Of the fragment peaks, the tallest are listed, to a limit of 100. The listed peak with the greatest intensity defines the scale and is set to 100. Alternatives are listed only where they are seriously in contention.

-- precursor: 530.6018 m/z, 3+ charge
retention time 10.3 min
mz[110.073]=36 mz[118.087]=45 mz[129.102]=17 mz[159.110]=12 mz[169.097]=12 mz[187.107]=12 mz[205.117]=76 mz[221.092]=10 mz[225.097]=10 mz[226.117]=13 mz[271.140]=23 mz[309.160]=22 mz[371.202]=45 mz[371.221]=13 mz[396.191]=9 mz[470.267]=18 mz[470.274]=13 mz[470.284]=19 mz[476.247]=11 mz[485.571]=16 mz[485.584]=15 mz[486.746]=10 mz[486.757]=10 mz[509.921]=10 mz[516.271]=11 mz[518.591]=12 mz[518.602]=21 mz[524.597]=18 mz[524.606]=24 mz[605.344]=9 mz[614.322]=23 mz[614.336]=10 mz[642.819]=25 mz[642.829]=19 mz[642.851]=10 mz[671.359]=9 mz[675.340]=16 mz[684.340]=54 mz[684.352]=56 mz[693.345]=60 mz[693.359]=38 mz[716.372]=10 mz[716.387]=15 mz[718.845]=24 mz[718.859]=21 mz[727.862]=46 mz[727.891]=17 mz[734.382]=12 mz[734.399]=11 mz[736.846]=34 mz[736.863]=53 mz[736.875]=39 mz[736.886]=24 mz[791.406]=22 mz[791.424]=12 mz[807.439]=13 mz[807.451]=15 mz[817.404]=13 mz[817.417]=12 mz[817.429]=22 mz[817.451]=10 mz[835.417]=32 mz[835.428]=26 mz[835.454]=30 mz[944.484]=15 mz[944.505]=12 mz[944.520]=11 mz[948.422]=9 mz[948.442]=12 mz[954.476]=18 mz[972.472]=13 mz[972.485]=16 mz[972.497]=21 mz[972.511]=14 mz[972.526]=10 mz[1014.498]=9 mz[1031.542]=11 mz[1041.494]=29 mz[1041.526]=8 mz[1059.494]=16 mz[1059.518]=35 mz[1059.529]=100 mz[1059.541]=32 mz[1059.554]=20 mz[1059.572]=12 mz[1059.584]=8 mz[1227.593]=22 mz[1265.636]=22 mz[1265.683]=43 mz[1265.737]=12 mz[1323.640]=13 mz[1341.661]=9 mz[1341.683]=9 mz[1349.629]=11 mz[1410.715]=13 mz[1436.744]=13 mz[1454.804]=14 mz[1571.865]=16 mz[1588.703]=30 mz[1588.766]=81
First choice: RVDVYTTHSPAGTSV
Confidence in the match: firm, 99%
Mods: none; Precursor mass error: -0.6 ppm; Bond coverage: 10 of 14; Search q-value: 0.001; Precursor neutral mass: 1588.784 Da; Stretches of unproven order: R1-D3, Y5-T6, P10-A11
Ion assignments:
- 110.07: immonium H
- 118.09: y1
- 187.11: y2-H2O
- 205.12: y2
- 226.12: int PAG
- 371.20: b3
- 470.27: b4
- 486.75: b8++
- 524.60: p-H2O+++
- 642.82: b12++
- 684.34: b13-H2O++
- 693.35: b13++
- 716.37: b6-H2O
- 727.86: b14-H2O++
- 734.38: b6
- 736.86: b14++
- 807.44: a7
- 817.42: b7-H2O
- 835.43: b7
- 944.48: a8
- 954.48: b8-H2O
- 972.49: b8
- 1041.53: b9-H2O
- 1059.52: b9
- 1227.59: b11

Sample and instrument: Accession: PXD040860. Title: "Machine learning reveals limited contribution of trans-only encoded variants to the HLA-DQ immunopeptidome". The sample is from Homo sapiens. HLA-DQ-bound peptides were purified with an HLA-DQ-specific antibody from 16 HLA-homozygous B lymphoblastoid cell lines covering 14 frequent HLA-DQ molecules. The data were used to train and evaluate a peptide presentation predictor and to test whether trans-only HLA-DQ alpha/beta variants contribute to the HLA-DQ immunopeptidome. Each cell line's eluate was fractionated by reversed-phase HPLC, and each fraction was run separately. Sample details: run type: fraction series; strain: IHW09060; material: HLA-homozygous B lymphoblastoid cells; medium: RPMI with 15% fetal bovine serum and sodium pyruvate; extract: HLA-DQ-bound peptides (SPVL3 antibody affinity eluate); fraction: RP-HPLC fraction 18. The peptides were not produced by a protease digestion step. MS used: TripleTOF 5600.